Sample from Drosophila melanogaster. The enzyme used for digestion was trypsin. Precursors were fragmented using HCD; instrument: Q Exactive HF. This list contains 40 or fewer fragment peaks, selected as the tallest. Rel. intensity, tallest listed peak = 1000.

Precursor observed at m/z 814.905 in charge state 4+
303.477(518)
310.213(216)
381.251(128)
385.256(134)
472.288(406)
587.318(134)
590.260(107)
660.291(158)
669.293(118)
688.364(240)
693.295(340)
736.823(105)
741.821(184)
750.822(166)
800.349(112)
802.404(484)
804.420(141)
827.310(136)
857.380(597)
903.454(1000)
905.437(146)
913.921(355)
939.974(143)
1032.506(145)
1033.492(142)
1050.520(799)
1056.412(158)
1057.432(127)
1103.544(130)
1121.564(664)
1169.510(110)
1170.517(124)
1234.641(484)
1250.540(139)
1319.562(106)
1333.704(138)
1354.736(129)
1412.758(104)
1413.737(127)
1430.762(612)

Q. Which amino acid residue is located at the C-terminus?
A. The residue is arginine (R).

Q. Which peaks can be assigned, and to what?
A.
y3+ +PLR 385.256
y4+ +S 472.288
y5+ +D 587.318
y6+ +T 688.364
y7+ +N 802.404
y8+ +T 903.454
y9+ +F 1050.520
y10+ +A 1121.564
y11+ +I 1234.641
y12+ +V 1333.704
y13+ +P 1430.762
b6+ 693.295
b10++ 590.260
b11+ +A 1250.540
b12++ +S 669.293
b13++ +Y 750.822
b15++ +VN 857.380
b16++ +I 913.921
y9-H2O+ 1032.506
y9-NH3+ 1033.492
y10-H2O+ 1103.544
y13-H2O+ 1412.758
y13-NH3+ 1413.737
b12-H2O+ 1319.562
b12-H2O++ 660.291
b13-H2O++ 741.821
internal-IPV 310.213
internal-PVIA 381.251

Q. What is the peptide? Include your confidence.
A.
1. PNTDHQPIM(ox)EASYVNIPVIAFTNTDSPLR (fairly confident, 95%)